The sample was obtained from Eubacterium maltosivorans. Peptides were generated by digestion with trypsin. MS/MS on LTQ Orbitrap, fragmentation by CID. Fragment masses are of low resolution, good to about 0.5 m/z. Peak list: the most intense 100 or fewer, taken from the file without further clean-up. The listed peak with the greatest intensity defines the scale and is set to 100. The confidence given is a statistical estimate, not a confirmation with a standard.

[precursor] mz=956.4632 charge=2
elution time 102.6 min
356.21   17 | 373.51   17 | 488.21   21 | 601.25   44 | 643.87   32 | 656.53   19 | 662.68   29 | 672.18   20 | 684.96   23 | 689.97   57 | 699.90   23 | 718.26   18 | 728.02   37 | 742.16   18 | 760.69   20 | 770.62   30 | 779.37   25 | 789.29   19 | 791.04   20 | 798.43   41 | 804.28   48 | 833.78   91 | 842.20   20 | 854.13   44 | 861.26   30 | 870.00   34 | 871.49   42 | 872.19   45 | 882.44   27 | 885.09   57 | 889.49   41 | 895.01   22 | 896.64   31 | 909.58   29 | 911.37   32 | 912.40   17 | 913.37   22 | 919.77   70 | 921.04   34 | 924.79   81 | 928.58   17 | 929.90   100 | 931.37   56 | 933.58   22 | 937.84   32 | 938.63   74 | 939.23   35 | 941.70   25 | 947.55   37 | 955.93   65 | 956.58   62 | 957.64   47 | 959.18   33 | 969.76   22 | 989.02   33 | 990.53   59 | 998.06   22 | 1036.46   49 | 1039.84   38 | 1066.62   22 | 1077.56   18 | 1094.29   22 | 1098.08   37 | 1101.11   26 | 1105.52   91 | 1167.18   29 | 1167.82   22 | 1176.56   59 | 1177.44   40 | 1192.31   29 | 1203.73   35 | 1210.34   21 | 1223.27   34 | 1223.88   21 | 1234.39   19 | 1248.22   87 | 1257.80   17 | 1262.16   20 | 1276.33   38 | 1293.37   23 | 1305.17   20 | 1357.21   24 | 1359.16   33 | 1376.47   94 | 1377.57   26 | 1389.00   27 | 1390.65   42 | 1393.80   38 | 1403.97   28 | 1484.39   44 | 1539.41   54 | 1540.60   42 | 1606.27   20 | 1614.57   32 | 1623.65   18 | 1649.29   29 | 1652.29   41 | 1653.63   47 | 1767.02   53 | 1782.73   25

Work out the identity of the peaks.
y4 at 488.21; y8 at 990.53; y9 +D at 1105.52; y10 +A at 1176.56; y12 +EA at 1376.47; y15(2+) +TTY at 871.49; b12 at 1293.37; y6-H2O at 672.18; y14-NH3 at 1623.65; b7-H2O at 718.26; b8-H2O at 789.29; y13 or b14 at 1539.41; precursor-H2O(2+) at 947.55; y10 M+1 at 1177.44; y12 M+1 at 1377.57

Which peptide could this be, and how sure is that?
1. GITTYEAADHYAMDIIK (0.99)